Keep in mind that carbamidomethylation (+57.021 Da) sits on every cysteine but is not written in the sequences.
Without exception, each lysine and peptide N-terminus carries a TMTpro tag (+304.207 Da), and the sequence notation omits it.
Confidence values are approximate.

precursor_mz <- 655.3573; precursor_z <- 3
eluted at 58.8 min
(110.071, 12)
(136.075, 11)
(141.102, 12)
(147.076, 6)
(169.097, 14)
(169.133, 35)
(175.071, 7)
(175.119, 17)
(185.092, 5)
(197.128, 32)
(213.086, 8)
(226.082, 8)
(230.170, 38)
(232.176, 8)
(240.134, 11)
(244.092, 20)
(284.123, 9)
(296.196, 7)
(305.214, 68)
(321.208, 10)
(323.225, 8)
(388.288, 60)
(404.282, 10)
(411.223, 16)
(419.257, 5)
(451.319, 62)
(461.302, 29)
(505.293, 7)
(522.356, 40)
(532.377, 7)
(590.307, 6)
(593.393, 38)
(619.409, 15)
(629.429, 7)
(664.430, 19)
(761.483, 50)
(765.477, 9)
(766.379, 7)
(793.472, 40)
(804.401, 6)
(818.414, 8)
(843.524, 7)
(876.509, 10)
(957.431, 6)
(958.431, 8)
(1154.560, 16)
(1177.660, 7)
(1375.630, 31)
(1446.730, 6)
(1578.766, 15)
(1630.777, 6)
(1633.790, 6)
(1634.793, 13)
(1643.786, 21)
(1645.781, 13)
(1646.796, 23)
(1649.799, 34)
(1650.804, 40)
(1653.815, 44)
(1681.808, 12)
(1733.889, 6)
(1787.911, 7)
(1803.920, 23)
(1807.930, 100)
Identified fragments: none
Interpretation: none found
Observed mass: 1963.050 Da

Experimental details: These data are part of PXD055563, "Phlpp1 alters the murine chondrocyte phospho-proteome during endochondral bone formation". Organism(s): Mus musculus. Recorded for this sample: material: chondrocytes; extract: total protein (unenriched); fraction: 03. Protease for the digest: trypsin. The instrument used was Orbitrap Fusion Lumos.